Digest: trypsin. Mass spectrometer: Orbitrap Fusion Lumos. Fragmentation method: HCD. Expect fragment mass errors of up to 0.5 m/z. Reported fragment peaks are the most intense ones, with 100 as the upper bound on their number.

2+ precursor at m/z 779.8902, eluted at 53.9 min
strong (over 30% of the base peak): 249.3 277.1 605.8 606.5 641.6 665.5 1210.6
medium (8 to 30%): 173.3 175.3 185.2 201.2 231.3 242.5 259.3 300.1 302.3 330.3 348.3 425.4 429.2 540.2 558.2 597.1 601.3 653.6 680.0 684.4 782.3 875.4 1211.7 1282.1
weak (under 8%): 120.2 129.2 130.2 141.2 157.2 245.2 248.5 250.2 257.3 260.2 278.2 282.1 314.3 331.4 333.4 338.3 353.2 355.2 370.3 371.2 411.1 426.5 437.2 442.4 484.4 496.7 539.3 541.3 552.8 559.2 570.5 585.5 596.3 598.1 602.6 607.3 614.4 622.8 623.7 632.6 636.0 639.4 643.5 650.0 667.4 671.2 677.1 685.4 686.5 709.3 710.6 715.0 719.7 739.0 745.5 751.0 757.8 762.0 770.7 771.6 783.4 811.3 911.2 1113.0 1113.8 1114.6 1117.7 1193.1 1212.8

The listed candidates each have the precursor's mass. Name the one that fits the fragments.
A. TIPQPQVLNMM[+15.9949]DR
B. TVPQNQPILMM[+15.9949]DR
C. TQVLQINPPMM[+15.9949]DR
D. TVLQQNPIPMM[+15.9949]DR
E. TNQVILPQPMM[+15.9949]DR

Option D: TVLQQNPIPMM[+15.9949]DR. Ion types: b and y; matched: 3 for A, 6 for B, 8 for C, 13 for D and 4 for E.

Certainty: highly likely, 85%
Other candidates: TVLQQNPIPM[+15.9949]MDR (less likely, 10%)
Fragment ions for the leading candidate: 665.5 y(5) | 425.4 b(4)-NH3 | 173.3 a(2) | 201.2 b(2) | 175.3 y(1) | 680.0 y(11)^2 | 684.4 b(6) | 875.4 y(7) | 314.3 b(3) | 570.5 b(5) | 426.5 b(4)-NH3 isotope | 442.4 b(4) | 1117.7 y(9) | 685.4 b(6) isotope | 437.2 y(3)